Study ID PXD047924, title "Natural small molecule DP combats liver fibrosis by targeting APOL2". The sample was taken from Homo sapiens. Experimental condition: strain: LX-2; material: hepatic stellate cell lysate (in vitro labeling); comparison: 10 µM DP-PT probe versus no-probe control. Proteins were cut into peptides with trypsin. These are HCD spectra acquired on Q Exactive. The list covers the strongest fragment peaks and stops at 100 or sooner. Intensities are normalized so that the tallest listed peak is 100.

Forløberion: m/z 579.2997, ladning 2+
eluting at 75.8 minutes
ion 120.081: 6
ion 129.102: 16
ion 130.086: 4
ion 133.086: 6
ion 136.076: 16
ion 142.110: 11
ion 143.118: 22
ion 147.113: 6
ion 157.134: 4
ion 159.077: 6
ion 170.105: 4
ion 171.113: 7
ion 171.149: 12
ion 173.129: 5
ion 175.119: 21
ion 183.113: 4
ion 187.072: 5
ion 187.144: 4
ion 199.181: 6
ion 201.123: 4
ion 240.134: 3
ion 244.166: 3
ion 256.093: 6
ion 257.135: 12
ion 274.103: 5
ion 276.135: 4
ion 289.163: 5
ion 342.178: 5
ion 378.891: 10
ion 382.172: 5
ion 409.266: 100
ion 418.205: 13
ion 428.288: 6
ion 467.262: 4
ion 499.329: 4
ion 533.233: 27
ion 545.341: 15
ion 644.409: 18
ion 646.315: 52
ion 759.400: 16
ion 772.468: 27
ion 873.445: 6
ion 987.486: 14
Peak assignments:
175.119  y(1) +R
289.163  y(2) +N
418.205  y(3) +E
533.233  y(4) +D
646.315  y(5) +L
759.400  y(6) +L
873.445  y(7) +N
987.486  y(8) +N
171.113  b(2) +GL
382.172  b(4)-NH3
143.118  a(2)
342.178  internal-LNN
Possible sequences:
#1 GLNNLLDENR, high, 99%
PTMs: none
Calculated monoisotopic mass: 1156.5836 Da
Matched intensity: 37%
Bond coverage: 8 of 9
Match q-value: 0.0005